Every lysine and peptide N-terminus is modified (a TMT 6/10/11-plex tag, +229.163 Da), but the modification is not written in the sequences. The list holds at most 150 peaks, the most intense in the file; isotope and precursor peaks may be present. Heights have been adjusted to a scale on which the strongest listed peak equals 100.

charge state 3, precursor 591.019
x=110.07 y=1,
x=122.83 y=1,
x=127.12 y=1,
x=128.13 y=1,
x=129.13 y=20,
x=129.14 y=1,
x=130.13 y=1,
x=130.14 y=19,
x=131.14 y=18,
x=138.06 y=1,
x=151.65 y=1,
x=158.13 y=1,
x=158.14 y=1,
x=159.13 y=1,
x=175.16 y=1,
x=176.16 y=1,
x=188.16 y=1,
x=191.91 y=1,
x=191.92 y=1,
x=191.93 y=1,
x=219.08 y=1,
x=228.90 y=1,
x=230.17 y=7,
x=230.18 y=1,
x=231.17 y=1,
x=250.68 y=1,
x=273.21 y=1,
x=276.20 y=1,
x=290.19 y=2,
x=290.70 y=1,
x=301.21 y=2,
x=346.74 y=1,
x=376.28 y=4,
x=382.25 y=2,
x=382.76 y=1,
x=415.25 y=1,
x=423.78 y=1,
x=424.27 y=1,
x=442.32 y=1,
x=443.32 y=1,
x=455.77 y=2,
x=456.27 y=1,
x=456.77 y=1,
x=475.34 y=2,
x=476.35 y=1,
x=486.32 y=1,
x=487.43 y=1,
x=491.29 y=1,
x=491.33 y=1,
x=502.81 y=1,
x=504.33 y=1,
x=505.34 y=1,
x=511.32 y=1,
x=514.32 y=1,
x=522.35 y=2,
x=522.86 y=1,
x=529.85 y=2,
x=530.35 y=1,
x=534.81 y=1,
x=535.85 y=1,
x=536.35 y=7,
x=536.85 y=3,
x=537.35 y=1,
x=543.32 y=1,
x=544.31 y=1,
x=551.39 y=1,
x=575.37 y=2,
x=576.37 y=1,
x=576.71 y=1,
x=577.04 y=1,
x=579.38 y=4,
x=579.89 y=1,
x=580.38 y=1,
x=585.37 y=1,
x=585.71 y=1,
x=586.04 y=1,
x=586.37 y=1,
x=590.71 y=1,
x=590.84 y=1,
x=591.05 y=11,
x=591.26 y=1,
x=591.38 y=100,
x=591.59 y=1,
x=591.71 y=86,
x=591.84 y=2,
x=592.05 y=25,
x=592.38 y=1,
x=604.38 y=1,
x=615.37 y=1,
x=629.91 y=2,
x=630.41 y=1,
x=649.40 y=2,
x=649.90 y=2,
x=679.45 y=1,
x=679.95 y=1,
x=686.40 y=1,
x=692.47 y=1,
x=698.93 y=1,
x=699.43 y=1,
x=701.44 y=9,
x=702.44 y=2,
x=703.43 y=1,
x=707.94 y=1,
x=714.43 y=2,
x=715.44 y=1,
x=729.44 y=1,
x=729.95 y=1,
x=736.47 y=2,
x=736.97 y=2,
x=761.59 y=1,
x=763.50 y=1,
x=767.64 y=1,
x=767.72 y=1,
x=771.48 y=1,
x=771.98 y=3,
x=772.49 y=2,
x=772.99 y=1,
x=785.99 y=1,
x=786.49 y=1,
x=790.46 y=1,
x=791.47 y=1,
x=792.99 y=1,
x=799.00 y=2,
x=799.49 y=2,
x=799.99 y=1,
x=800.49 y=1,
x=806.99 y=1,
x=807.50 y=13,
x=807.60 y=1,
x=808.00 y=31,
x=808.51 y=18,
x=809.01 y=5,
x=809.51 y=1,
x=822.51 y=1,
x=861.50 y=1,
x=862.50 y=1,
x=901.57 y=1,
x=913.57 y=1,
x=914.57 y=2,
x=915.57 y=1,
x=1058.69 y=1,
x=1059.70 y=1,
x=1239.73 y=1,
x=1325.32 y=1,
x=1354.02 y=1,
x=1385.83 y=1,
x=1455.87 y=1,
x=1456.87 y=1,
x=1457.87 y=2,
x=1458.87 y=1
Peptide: VLHIAM(ox)ASQAQK (high)
Elemental formula: C72[13C]8H137N19[15N]2O21S
Monoisotopic mass: 1770.0228 Da
Share of listed intensity explained: 20%
Bonds covered: 10 of 11
Protein match: Glutamine--fructose-6-phosphate aminotransferase [isomerizing] (glmS, A0AAP8J3B0)
Marked peaks: imm(H) (110.07), reporter ion (127.12), reporter ion (128.13), reporter ion (129.13), reporter ion (129.14), reporter ion (130.13), reporter ion (130.14), reporter ion (131.14), intact tag (230.17), intact tag 13C (231.17), b3(2+) (290.19), b3(2+) 13C (290.70), b4(2+) (346.74), y1 (376.28), b5(2+) (382.25), b5(2+) 13C (382.76), b2 (442.32), b2 13C (443.32), b6(2+) (455.77), b6(2+) 13C (456.27), b6(2+) 13C2 (456.77), y2-18 (486.32), b7(2+) (491.29), y2 (504.33), y2 13C (505.34), b8(2+) (534.81), a3 (551.39), y3 (575.37), y3 13C (576.37), b3 (579.38), b3 13C (580.38), y4-17 (686.40), b4 (692.47), y4 (703.43), b5 (763.50), y5 (790.46), y5 13C (791.47), y6 (861.50), y6 13C (862.50)
Another precursor seems to contribute: ANVTVKPEVK (3+), giving b2 (415.25), y2 (475.34), b3 (514.32), y3 (604.38), b4 (615.37), y4 (701.44), b5 (714.43), y5 (1058.69)

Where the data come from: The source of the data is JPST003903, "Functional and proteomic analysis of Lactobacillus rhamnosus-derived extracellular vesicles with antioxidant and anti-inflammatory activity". The sample analysed here came from Lacticaseibacillus rhamnosus. Recorded for this sample: strain: BS-Pro-8 (KCTC 15876BP); material: bacterial vesicles (extracellular vesicles and cell-derived vesicles, pooled); method: TMT 6-plex, nano-LC C18, Orbitrap Exploris 480; tmt channels: extracellular vesicles and cell-derived vesicles. Proteins were digested with trypsin. Which fragmentation method? HCD.